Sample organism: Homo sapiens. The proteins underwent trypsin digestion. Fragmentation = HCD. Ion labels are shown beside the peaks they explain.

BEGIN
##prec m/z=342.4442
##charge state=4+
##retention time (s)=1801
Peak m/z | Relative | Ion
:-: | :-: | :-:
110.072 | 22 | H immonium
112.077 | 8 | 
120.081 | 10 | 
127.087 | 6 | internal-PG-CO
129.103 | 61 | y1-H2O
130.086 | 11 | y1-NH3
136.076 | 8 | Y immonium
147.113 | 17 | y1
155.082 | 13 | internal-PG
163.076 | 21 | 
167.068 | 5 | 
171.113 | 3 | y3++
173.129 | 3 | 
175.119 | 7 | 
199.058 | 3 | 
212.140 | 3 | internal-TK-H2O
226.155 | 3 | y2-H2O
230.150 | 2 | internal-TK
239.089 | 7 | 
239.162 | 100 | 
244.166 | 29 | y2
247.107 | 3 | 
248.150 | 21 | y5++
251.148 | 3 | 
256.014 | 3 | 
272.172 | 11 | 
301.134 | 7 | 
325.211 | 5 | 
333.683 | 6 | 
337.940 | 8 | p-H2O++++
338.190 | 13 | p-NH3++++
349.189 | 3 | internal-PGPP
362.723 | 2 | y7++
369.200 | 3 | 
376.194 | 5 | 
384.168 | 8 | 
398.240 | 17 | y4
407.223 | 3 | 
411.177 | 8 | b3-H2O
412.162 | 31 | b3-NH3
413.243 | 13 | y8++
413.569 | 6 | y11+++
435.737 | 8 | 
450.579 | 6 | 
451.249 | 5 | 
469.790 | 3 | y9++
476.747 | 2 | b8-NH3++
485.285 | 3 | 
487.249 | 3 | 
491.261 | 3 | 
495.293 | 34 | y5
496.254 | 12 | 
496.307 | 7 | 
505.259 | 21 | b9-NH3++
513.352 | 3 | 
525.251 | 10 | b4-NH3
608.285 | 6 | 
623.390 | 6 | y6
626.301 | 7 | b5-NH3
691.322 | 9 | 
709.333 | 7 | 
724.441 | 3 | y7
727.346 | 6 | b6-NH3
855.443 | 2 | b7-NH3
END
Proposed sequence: QYHLTTKPGPPK
Posterior probability: 0.99
Modified residues: none
Molecular formula: C63H99N17O17
Monoisotopic mass: 1365.7405 Da
Precursor error: +5.3 ppm
Matched intensity: 57%
Protein match: Zinc finger CCHC domain-containing protein 7 (ZCCHC7, Q8N3Z6)
Measured neutral mass: 1365.748 Da